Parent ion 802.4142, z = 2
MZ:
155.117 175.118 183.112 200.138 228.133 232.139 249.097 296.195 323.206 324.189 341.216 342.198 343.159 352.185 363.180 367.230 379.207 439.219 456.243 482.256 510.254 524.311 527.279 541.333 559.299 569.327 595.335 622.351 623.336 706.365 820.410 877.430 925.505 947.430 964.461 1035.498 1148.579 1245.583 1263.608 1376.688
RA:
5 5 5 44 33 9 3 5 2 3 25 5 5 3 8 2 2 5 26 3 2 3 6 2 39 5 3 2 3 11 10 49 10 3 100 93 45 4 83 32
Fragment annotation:
y1 +R	175.118
y2 +G	232.139
y3 +M	363.180
y5 +PV	559.299
y6 +F	706.365
y7 +N	820.410
y8 +G	877.430
y8++	439.219
y9 +S	964.461
y10 +A	1035.498
y11 +L	1148.579
y12 +D	1263.608
y13 +L	1376.688
b2 +NL	228.133
b3 +L	341.216
b4 +D	456.243
b5 +L	569.327
y9-NH3	947.430
b3-H2O	323.206
b3-NH3	324.189
b6-H2O	622.351
b6-NH3	623.336
a2	200.138
a5	541.333
internal-LLD	342.198
Possible identities:
  NLLDLASGNFPVMGR	99%
Formula: C70H114N20O21S
Calculated monoisotopic mass: 1602.8188 Da
Intensity explained: 91%
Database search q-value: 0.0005
Species: Arabidopsis thaliana
Precursor neutral mass: 1602.814 Da
Cleavage: one end was not made by the enzyme

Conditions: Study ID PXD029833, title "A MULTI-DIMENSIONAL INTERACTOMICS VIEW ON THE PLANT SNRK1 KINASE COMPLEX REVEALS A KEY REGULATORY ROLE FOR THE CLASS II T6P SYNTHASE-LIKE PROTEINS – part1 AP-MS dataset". The sample was taken from Arabidopsis thaliana. Peptides were generated by digestion with trypsin.